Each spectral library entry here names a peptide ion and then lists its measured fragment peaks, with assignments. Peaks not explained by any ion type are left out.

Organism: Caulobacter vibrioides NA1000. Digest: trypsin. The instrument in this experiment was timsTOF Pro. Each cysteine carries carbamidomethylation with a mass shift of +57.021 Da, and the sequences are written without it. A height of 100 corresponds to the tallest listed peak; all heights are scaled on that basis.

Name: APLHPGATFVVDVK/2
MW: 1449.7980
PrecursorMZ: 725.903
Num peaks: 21
246.180 7 y2
361.207 3 y3
391.245 13 a4
419.238 19 b4
460.271 3 y4
516.299 2 b5
573.311 6 b6
576.815 2 y11-NH3 2+
585.321 8 y11 2+
644.351 2 b7
690.390 2 y13 2+
706.410 2 y6
716.897 4 parent-H2O 2+
807.461 3 y7
892.461 4 b9
935.524 3 y9
991.533 11 b10
1032.573 32 y10
1169.633 20 y11
1205.635 12 b12
1450.805 100 parent
Confidence: 99%

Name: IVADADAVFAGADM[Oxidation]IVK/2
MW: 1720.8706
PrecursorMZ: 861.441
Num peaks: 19
357.176 22 int VADA
373.134 34 int ADAD
399.230 41 b4
442.263 20 a5
470.259 39 b5
567.276 32 b6-H2O
585.288 73 b6
621.324 29 y5
656.327 67 b7
685.385 21 y7-CH4SO
749.388 100 y7
755.396 45 b8
756.430 33 y8-CH4SO
820.425 45 y8
950.475 16 y9-NH3
967.491 98 y9
1066.548 72 y10
1137.593 19 y11
1252.632 26 y12
Confidence: 99%